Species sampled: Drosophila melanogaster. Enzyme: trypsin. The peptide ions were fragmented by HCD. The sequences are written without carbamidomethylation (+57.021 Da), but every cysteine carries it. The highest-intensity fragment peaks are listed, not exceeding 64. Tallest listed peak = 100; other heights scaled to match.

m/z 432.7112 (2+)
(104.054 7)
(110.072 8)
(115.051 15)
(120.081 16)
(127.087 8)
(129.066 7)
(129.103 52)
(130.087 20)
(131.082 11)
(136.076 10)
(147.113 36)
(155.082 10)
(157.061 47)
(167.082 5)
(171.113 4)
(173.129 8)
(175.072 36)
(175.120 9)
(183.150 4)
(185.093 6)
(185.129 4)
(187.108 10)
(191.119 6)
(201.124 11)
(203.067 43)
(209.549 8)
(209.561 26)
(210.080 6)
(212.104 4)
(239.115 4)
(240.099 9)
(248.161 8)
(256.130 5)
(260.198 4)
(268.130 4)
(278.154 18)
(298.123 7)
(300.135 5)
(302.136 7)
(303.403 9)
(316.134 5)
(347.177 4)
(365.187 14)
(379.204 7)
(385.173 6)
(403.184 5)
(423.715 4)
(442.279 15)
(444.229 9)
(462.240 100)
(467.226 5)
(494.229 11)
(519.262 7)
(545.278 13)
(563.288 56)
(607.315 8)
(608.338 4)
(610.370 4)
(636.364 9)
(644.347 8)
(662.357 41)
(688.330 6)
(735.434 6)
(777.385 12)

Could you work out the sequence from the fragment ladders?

Converting the precursor at m/z 432.7112 (2+) to neutral mass gives 863.408 Da.

Reading from the C-terminal end, the y series starts at water plus a proton (19.018):
y1 147.113: +128.095 = K
y2 278.154: +131.041 = M
y3 365.187: +87.033 = S
y4 462.240: +97.053 = P
y5 563.288: +101.048 = T
y6 662.357: +99.069 = V
y7 777.385: +115.028 = D
Interval from the last y ion to the full peptide (MH+): 87.03 = S

For the b series, read from the N-terminus and start from a proton (1.007):
b2 203.067: +202.060 = a gap that could be A + M, or D + S
b3 302.136: +99.069 = V
b4 403.184: +101.048 = T

The sequence assigned to this spectrum is SDVTPSMK, and its computed mass is 863.406 Da.

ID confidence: 0.99
Fragment annotation:
147.113	y1
278.154	y2
365.187	y3
462.240	y4
563.288	y5
662.357	y6
777.385	y7
203.067	b2
302.136	b3
403.184	b4
129.103	y1-H2O
130.087	y1-NH3
347.177	y3-H2O
444.229	y4-H2O
545.278	y5-H2O
644.347	y6-H2O
385.173	b4-H2O
175.072	a2
167.082	internal PS-H2O
173.129	internal VT-CO
185.093	internal PS
201.124	internal VT
298.123	internal PSM-H2O
316.134	internal PSM
104.054	immonium M